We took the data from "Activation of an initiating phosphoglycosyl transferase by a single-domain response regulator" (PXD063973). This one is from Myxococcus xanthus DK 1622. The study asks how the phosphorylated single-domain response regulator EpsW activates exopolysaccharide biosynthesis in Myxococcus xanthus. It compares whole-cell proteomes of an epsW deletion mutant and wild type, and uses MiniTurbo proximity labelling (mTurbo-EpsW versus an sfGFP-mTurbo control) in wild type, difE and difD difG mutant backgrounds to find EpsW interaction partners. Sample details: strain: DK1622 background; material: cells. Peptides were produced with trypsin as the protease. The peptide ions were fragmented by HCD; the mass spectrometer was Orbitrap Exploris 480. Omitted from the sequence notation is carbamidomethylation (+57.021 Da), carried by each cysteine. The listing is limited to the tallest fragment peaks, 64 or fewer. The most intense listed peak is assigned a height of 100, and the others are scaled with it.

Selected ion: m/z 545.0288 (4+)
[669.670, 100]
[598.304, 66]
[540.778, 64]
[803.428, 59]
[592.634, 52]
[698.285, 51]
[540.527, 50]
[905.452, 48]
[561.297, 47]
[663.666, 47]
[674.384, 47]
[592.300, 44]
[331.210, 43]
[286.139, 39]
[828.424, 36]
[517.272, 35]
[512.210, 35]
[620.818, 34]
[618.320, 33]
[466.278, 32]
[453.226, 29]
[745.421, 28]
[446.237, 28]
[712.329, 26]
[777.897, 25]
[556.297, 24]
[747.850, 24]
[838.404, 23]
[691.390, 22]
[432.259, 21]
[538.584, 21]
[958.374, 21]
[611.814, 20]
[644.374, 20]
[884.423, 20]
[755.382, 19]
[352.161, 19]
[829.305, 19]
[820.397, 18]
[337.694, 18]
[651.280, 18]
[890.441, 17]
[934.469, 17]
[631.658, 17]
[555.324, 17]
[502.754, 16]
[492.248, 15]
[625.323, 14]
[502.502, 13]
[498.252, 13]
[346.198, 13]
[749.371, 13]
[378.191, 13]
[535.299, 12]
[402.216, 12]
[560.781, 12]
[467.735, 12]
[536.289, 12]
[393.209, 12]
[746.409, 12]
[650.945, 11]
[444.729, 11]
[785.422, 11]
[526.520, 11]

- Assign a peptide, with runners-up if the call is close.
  {"GIDVHTGSAVEKVEHTADGVR": "secure"}

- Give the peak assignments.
  b3	286.14
y3	331.21
DVH internal	352.16
y7(2+)	378.19
y4	446.24
y9(2+)	492.25
y19(4+)	502.50
y19(4+) 13C	502.75
y5	517.27
precursor-H2O(4+)	540.53
precursor-NH3(4+)	540.78
y10(2+)	556.30
y17(3+)	598.30
y11-H2O(2+)	611.81
y6	618.32
y11(2+)	620.82
y19(3+)	669.67
y7	755.38
y15(2+)	777.90
b9-H2O	820.40
y16(2+)	828.42
b9	838.40
y8	884.42
Apparently also in the isolation window: HATSDWMELEKER (3+, m/z 544.59): y3 432.26, b5 512.21, y4 561.30, y5 674.38, b6 698.29, y6 803.43, y7 934.47, b8 958.37